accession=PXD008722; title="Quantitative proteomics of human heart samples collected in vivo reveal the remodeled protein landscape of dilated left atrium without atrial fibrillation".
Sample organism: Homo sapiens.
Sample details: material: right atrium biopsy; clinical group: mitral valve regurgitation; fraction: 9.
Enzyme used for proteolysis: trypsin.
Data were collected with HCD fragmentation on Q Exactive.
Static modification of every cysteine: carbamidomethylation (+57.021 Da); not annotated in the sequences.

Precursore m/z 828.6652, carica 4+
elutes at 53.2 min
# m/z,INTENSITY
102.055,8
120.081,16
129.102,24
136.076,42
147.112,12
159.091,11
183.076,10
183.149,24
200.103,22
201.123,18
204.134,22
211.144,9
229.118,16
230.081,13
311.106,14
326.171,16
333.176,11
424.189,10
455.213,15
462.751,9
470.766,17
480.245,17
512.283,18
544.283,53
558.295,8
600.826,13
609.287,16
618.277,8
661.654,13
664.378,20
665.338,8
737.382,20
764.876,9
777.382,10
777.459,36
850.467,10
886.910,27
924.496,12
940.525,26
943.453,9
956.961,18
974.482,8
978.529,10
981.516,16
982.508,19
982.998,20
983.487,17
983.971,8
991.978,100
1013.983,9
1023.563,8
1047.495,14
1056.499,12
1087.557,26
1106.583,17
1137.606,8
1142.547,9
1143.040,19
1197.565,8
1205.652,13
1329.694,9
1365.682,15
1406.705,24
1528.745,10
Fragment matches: y1 = 147.112, y2 = 204.134, y3 = 333.176, y4 = 480.245, y5 = 609.287, y6 = 737.382, y7 = 850.467, y8 = 978.529, y9 = 1106.583, y10 = 1205.652, y11 = 1365.682, y12 = 1528.745, y12^2 = 764.876, y14^2 = 886.910, y15^2 = 943.453, y16^2 = 991.978, y16^3 = 661.654, y17^2 = 1056.499, b6 = 664.378, b7 = 777.459, b8 = 940.525, b8^2 = 470.766, b9 = 1087.557, b9^2 = 544.283, b10^2 = 600.826, b11 = 1329.694, y1-H2O = 129.102, y17-H2O^2 = 1047.495, b9-CH4SO = 1023.563, internal PI-CO = 183.149, internal EV-CO = 201.123, internal PI = 211.144, internal EV = 229.118, internal YM(ox) = 311.106, internal PID = 326.171, internal IYM(ox) = 424.189, internal EPID = 455.213, internal PIDEY = 618.277, Imm-E = 102.055, Imm-F = 120.081, Imm-Y = 136.076
Top candidate: KHGLEVIYM(ox)IEPIDEYCVQQLKEFEGK - 99%
PTMs: oxidation on M9; Molecular formula: C149H231N35O46S2; Bond coverage: 20 of 26; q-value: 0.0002; From protein: Heat shock protein HSP 90-alpha (HSP90AA1, P07900); Location: 513-539; Neutral mass: 3310.632 Da